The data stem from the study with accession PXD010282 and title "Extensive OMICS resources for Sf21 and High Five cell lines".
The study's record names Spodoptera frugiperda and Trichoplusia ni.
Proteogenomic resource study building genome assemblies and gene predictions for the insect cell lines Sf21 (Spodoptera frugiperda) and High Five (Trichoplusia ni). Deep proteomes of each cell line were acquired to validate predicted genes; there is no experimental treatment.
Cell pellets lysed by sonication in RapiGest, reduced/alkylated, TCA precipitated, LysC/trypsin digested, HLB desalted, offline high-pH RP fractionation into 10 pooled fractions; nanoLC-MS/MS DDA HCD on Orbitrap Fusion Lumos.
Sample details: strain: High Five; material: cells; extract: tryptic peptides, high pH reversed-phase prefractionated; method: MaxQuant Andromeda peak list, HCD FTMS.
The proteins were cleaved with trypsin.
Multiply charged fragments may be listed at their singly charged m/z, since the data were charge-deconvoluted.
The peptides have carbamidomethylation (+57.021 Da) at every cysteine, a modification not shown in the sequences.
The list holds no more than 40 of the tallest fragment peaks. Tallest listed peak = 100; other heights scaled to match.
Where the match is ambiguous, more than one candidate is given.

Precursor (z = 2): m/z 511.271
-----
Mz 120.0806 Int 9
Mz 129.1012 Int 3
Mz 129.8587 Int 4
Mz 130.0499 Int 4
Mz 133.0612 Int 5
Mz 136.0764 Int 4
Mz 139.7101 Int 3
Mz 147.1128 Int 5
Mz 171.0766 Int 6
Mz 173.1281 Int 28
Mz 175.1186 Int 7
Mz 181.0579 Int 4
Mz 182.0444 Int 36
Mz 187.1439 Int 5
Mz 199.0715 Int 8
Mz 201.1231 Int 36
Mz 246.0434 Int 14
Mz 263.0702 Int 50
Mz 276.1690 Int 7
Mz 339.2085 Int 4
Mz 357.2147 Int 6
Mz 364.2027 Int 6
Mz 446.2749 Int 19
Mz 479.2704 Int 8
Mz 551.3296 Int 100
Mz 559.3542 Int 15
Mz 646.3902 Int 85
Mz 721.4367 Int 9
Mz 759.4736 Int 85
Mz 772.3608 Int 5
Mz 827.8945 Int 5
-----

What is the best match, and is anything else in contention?
DM[Oxidation]ISLSAIR
Chance of being right: 99%

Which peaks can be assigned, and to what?
173.1281 IS-CO internal, 175.1186 y1, 199.0715 b2-CH4SO, 201.1231 IS internal, 263.0702 b2, 446.2749 y4, 479.2704 parent-CH4SO^2+, 559.3542 y5, 646.3902 y6, 759.4736 y7

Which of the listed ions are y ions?
y1, y4, y5, y6 and y7.